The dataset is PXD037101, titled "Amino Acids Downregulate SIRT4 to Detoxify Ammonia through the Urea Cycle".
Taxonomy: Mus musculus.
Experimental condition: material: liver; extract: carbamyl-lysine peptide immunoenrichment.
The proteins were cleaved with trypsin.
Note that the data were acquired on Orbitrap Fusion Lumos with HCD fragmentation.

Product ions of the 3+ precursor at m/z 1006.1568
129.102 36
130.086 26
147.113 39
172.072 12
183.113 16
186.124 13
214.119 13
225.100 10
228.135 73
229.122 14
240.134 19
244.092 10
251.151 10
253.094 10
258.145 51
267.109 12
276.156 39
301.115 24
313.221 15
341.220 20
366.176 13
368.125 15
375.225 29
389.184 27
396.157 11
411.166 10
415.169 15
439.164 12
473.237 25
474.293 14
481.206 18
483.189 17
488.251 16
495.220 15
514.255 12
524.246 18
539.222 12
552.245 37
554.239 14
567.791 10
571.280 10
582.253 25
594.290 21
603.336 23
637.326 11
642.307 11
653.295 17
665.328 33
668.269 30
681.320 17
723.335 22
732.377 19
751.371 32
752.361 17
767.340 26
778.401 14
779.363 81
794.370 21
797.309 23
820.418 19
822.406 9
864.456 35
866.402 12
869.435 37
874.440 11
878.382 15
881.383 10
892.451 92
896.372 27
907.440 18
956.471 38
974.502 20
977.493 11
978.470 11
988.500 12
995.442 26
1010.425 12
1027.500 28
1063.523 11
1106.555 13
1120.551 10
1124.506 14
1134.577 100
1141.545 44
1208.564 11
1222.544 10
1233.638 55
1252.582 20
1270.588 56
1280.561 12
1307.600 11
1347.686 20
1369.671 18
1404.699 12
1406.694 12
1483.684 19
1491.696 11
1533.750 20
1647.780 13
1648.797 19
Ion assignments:
ion	m/z
y1+	147.11
y2+	276.16
y3+	375.23
y4+	474.29
y5+	603.34
y6+	732.38
y7+	869.44
y8+	956.47
y9+	1027.50
y9++	514.26
y10+	1141.55
y10++	571.28
y11+	1270.59
y12+	1369.67
y13+	1483.68
b3+	228.14
b4+	341.22
b7+	642.31
b8+	779.36
b9+	892.45
b11+	1134.58
b11++	567.79
b12+	1233.64
b13+	1347.69
b14+	1404.70
b15+	1533.75
b16+	1647.78
y1-H2O+	129.10
y1-NH3+	130.09
y2-H2O+	258.15
y10-NH3+	1124.51
y11-H2O+	1252.58
b9-H2O+	874.44
a4+	313.22
a8+	751.37
a9+	864.46
int(NG)	172.07
int(VN-CO)	186.12
int(VN)	214.12
int(SH)	225.10
int(EN)	244.09
int(HL)	251.15
int(DH)	253.09
int(HE)	267.11
int(NGE)	301.12
int(DHL)	366.18
int(DDHL)	481.21
int(HEEV)	495.22
b16+ isotope	1648.80
Likeliest peptide: AGVLADDHLIEVNGENVENASHEEVVEK (firm)
Molecular formula: C127H202N36O49 | Calculated monoisotopic mass: 3015.4421 Da | Protein match: Na(+)/H(+) exchange regulatory cofactor NHE-RF3 (Pdzk1, Q9JIL4) | Protein positions: 172-199 | Organism: Mus musculus | Precursor neutral mass: 3015.449 Da